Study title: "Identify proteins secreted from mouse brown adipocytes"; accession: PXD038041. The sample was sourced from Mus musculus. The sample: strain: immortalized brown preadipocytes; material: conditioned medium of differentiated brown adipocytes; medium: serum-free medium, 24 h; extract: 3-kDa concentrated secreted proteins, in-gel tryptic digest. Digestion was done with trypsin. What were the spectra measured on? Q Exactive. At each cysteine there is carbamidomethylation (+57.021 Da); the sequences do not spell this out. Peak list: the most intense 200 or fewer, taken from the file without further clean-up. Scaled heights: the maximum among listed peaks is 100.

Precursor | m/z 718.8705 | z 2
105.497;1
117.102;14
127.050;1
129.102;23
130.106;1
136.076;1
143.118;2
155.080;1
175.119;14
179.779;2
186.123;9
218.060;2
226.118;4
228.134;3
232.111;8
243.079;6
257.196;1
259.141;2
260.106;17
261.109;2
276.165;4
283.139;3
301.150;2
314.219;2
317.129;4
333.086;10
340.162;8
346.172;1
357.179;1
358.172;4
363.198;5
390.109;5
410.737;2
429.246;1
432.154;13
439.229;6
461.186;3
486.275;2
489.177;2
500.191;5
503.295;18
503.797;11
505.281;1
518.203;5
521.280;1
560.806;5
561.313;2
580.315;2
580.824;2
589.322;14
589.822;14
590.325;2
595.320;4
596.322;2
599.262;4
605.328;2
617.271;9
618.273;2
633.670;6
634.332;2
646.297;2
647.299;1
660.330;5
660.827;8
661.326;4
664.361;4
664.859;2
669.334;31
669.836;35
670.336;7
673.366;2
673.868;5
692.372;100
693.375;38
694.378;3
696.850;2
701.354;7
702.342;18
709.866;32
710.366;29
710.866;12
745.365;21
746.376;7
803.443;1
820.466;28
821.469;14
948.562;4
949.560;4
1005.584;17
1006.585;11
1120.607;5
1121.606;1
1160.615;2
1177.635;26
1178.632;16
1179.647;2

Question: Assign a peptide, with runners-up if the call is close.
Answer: VCGN[+0.9840]GKKPGVYTR
Certainty: 0.99

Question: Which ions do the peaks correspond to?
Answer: 692.372 = y6; 693.375 = y6 M+1; 669.836 = y12++ M+1; 709.866 = p-H2O++; 669.334 = y12++; 710.366 = p-H2O++ M+1; 820.466 = y7; 1177.635 = y11; 745.365 = b7; 503.295 = y9++; 260.106 = b2; 1005.584 = y9; 1178.632 = y11 M+1; 589.322 = y11++; 589.822 = y11++ M+1; 175.119 = y1; 821.469 = y7 M+1; 432.154 = b4; 710.866 = p-H2O++ M+2; 1006.585 = y9 M+1; 503.797 = y9++ M+1; 333.086 = CGN[+0.9840] internal; 186.123 = GK internal; 617.271 = b6; 660.827 = y12-NH3++; 232.111 = a2; 746.376 = b7 M+1; 670.336 = y12++ M+2; 439.229 = y3; 560.806 = y10++; 660.330 = y12-H2O++; 1120.607 = y10; 390.109 = CGN[+0.9840]G internal; 948.562 = y8; 595.320 = y5; 599.262 = b6-H2O; 661.326 = y12-NH3++ M+1; 949.560 = y8 M+1; 358.172 = GN[+0.9840]GK internal; 276.165 = y2; 317.129 = b3; 694.378 = y6 M+2; 410.737 = y7++; 618.273 = b6 M+1; 314.219 = GKK internal; 590.325 = y11++ M+2; 489.177 = b5; 580.315 = y11-H2O++; 561.313 = y10++ M+1; 301.150 = N[+0.9840]GK internal; 259.141 = y2-NH3; 1160.615 = y11-NH3; 218.060 = CG internal; 596.322 = y5 M+1; 261.109 = b2 M+1; 257.196 = KK internal; 429.246 = N[+0.9840]GKK internal; 1121.606 = y10 M+1; 803.443 = y7-NH3; 136.076 = Y immonium; 155.080 = PG internal

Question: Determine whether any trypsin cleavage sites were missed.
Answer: The count is 1, after K6.

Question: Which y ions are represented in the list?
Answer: y1, y2, y3, y5, y6, y7, y8, y9, y10, y11 and y12.